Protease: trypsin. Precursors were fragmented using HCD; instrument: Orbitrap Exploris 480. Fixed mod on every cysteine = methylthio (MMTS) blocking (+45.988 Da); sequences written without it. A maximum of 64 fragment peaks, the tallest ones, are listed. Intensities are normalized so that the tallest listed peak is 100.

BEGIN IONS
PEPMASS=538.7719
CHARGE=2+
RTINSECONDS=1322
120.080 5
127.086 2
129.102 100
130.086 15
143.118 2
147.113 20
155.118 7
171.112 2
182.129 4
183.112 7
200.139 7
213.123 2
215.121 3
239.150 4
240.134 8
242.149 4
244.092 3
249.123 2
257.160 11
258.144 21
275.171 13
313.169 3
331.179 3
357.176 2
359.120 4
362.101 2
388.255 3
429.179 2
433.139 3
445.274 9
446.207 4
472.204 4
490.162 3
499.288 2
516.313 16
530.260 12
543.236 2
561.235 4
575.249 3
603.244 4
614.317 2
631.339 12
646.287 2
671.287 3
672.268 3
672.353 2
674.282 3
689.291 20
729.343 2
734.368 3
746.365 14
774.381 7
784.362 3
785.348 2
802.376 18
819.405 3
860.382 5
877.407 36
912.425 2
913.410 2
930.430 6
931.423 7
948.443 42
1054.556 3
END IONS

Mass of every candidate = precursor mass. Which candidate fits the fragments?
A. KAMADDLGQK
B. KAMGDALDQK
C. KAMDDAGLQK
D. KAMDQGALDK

It is C, KAMDDAGLQK. Matched b and y fragment ions: 10 for A, 9 for B, 16 for C and 9 for D.

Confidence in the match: 99%
Fragment ions: 147.113 y1; 275.171 y2; 388.255 y3; 445.274 y4; 516.313 y5; 631.339 y6; 746.365 y7; 877.407 y8; 948.443 y9; 200.139 b2; 331.179 b3; 446.207 b4; 561.235 b5; 689.291 b7; 802.376 b8; 930.430 b9; 129.102 y1-H2O; 130.086 y1-NH3; 257.160 y2-H2O; 258.144 y2-NH3; 499.288 y5-NH3; 614.317 y6-NH3; 729.343 y7-NH3; 860.382 y8-NH3; 931.423 y9-NH3; 182.129 b2-H2O; 183.112 b2-NH3; 313.169 b3-H2O; 429.179 b4-NH3; 671.287 b7-H2O; 672.268 b7-NH3; 784.362 b8-H2O; 785.348 b8-NH3; 912.425 b9-H2O; 913.410 b9-NH3; 774.381 a8; 530.260 p-NH3^2+; 143.118 int(GL-CO); 171.112 int(GL); 242.149 int(LQ); 244.092 int(DAG); 357.176 int(DAGL); 359.120 int(DDAG); 362.101 int(MDD); 433.139 int(AMDD)